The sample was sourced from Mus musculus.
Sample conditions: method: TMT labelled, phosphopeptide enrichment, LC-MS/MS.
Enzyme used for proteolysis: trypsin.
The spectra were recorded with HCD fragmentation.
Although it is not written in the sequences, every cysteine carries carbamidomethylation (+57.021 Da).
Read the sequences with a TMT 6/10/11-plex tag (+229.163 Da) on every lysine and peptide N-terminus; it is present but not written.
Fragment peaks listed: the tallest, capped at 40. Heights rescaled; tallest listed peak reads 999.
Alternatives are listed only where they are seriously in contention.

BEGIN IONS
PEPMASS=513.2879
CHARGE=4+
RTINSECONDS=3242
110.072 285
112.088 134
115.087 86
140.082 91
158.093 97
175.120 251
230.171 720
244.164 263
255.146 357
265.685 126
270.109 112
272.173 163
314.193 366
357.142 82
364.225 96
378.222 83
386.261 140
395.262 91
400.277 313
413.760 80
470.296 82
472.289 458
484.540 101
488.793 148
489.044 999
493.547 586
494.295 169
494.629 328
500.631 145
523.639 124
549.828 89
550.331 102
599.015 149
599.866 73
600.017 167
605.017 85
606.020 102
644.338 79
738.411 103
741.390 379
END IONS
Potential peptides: {"TRAS(ph)QVKPGDSLPR": "very high"}
Mods: phosphorylation on S4 | Monoisotopic mass: 2049.1138 Da | Error: +4.2 ppm | Intensity explained: 47% | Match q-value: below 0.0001 | Protein match: Alpha-2A adrenergic receptor (Adra2a, Q01338) | Location: 336-349 | Species: Mus musculus | Stretches of unproven order: T1-R2, A3-V6, G9-D10, S11-L12
Fragment ions:
- imm(R-NH3), 112.088
- y(1)-NH3, 158.093
- y(1), 175.120
- cleaved tag, 230.171
- b(2)++, 244.164
- y(2)-NH3, 255.146
- PGD internal, 270.109
- y(2), 272.173
- b(4)-H3PO4++, 314.193
- PGDS internal, 357.142
- b(5)-H3PO4++, 378.222
- b(2)-NH3, 470.296
- y(4), 472.289
- precursor-H3PO4++++, 488.793
- y(8)++, 549.828
- y(8)++ isotope, 550.331
- y(6), 644.338
- y(7), 741.390